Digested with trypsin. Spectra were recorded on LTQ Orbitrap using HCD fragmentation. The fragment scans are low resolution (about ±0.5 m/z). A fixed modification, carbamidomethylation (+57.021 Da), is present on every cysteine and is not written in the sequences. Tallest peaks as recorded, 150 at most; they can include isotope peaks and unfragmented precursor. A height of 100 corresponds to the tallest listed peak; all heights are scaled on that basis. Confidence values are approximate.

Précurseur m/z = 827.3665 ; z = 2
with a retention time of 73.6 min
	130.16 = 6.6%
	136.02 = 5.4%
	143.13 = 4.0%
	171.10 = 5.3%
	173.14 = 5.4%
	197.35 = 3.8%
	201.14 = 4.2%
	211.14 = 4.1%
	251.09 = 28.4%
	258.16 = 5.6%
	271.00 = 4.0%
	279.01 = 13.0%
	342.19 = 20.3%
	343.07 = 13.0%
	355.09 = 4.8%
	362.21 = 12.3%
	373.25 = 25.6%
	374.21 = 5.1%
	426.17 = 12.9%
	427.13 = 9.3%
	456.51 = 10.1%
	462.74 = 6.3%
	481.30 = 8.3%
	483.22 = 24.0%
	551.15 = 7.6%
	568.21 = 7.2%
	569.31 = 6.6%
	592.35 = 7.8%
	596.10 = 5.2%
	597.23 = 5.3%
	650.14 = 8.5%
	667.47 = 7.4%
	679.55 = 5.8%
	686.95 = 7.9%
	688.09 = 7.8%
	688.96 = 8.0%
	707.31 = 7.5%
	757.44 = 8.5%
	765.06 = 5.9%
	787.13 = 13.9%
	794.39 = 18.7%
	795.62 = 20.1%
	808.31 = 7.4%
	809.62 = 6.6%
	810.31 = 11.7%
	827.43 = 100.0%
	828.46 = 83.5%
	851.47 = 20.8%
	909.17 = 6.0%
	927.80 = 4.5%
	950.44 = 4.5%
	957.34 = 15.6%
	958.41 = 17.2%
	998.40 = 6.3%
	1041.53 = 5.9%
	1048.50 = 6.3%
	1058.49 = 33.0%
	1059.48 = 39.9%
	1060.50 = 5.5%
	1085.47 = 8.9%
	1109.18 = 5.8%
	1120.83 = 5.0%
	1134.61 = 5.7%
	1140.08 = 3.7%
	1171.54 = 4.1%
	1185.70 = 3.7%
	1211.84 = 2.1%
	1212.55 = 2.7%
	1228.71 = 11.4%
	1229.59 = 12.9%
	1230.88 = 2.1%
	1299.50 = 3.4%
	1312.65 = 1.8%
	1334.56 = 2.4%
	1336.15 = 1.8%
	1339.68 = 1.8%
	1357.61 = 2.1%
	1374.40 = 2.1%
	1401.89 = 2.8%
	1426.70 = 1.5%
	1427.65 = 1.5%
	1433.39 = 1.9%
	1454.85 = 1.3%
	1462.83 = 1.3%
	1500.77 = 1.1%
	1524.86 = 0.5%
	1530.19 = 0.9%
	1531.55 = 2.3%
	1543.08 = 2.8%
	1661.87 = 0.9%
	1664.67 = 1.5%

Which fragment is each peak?
y3+ at 362.21, y5+ at 592.35, y6+ at 707.31, y7+ at 794.39, y8+ at 957.34, y9+ at 1058.49, y10+ at 1171.54, y11+ at 1228.71, b2+ at 279.01, b3+ at 426.17, b4+ at 483.22, y1-NH3+ at 130.16, y2-NH3+ at 258.16, y9-NH3+ at 1041.53, y12-H2O+ at 1357.61, a2+ at 251.09, a5+ at 568.21, immonium Y at 136.02

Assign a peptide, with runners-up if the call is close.
DYFGITYSDTESQK
Match probability: 99%

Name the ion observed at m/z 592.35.
mz=592.35; ion=y5+; description=the last 5 residues (TESQK), charge 1+

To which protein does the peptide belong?
Band 4.1-like protein 3b (epb41l3b, Q6NSM6), residues 105 to 118.